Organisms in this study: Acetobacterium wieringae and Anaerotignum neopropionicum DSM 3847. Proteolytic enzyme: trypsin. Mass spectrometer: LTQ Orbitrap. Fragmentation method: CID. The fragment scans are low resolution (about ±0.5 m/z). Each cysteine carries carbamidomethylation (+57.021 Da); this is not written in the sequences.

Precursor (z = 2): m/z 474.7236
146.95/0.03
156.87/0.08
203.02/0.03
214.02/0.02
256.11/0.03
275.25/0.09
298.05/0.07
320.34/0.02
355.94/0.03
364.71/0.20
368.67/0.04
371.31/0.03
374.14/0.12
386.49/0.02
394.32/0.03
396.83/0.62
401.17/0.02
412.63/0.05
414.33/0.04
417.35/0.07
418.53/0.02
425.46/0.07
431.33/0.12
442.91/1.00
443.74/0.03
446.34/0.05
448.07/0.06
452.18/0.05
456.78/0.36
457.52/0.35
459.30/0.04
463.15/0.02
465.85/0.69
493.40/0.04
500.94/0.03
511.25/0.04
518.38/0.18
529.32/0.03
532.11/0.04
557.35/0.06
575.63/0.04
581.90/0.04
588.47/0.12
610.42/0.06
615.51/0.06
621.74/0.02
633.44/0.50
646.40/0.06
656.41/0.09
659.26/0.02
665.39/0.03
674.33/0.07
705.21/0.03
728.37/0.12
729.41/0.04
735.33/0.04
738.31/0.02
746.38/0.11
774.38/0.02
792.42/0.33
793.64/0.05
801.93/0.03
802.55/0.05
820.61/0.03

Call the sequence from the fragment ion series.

Precursor neutral mass is 947.433 Da (m/z 474.7236, charge state 2+).

The y ladder begins at 19.018 (water plus a proton) and is read from the C-terminus:
y(n) 417.35: +398.33 = a gap that this step does not resolve
y(n) 518.38: +101.03 = T
y(n) 633.44: +115.06 = D
Difference between MH+ and the last y ion: 315.00 = possibly E + W (order not shown)

From a start of one proton (1.007), the b ions read from the N-terminal end:
b(n) 431.33: +430.32 = a gap that this step does not resolve
b(n) 646.40: +215.07 = possibly K/Q + S, or N + T (order not shown)
b(n) 774.38: +127.98 = K/Q
From the last b ion up to MH+ less water: 156.05 = R

Between the cleavages of b 646.40 and y 417.35, by the precursor mass: 114.30 = N

The steps fix (315.00 Da)DTN(K/Q)R, where a mass stands for residues that they leave open.

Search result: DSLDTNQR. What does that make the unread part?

315.00 Da is DSL, whose residues add up to 315.143.
The whole peptide comes to 947.431 Da, against 947.433 measured.

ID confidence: 99%
Ions assigned: 417.35 -> y3, 518.38 -> y4, 633.44 -> y5, 374.14 -> y6++, 431.33 -> b4, 646.40 -> b6, 774.38 -> b7, 364.71 -> y6-H2O++, 746.38 -> y6 or a7, 465.85 -> prec-H2O++, 418.53 -> y3 iso1